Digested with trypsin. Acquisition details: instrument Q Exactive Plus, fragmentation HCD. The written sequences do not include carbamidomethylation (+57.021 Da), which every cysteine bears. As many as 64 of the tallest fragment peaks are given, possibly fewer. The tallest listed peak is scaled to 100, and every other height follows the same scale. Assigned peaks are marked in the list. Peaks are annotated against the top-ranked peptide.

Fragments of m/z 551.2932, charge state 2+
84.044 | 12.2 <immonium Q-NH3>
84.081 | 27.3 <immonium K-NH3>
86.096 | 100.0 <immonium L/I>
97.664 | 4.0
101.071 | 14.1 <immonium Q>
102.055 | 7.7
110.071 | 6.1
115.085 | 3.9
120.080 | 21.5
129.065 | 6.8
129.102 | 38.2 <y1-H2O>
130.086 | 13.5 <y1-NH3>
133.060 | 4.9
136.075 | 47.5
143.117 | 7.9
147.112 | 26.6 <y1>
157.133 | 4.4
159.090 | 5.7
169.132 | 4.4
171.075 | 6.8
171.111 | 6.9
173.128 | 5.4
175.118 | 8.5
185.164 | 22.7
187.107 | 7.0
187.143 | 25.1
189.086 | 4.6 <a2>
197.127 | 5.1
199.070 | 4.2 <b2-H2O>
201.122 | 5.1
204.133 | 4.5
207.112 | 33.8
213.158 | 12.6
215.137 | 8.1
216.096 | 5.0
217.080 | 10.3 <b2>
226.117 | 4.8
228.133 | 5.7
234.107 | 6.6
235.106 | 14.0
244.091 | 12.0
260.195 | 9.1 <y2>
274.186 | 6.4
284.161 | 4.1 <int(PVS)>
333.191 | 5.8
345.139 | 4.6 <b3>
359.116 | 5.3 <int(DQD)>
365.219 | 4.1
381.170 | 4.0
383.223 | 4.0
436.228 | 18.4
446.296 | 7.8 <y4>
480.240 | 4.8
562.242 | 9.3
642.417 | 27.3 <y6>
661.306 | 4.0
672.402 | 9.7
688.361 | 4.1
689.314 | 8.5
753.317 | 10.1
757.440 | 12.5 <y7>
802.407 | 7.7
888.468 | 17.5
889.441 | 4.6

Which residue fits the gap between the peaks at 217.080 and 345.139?
Subtraction gives 128.059, which matches the residue mass of glutamine (Q) (128.059).

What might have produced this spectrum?
TDQDPVSVLK
Match confidence: high, 99%
Other possibilities: none close

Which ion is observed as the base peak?
The identity of the m/z 86.096 peak is immonium L/I: the immonium ion of leucine or isoleucine.

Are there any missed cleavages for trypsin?
The peptide contains none.

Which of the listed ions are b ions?
b2 and b3.

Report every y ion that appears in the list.
y1, y2, y4, y6 and y7.